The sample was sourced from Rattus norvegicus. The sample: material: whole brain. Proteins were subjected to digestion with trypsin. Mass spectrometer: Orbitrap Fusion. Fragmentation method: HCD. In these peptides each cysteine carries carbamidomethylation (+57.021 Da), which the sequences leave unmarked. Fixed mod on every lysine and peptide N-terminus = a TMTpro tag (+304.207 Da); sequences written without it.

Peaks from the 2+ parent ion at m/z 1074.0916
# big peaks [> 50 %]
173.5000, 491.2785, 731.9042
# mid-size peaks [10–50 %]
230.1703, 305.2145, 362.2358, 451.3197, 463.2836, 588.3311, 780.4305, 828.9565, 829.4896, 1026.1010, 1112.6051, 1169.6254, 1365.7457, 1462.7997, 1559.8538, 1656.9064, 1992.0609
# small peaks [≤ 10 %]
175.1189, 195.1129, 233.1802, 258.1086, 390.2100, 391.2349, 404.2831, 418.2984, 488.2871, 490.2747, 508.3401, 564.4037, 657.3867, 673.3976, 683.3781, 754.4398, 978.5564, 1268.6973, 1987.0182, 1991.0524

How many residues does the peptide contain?
20 amino acid residues.

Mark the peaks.
175.12 -> y1, 195.11 -> PP internal, 305.21 -> intact tag, 362.24 -> b1, 390.21 -> y4, 391.23 -> PPPV internal, 463.28 -> a2, 488.29 -> PPPPV internal, 491.28 -> b2, 588.33 -> b3, 673.40 -> y7, 683.38 -> y15^2, 731.90 -> y16^2, 780.43 -> y17^2, 828.96 -> y18^2, 829.49 -> y9, 978.56 -> b7, 1112.61 -> y12, 1169.63 -> y13, 1268.70 -> y14, 1365.75 -> y15, 1462.80 -> y16, 1559.85 -> y17, 1656.91 -> y18

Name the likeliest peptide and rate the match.
GEPPPPVGPGEGVGLLGTGR, 99%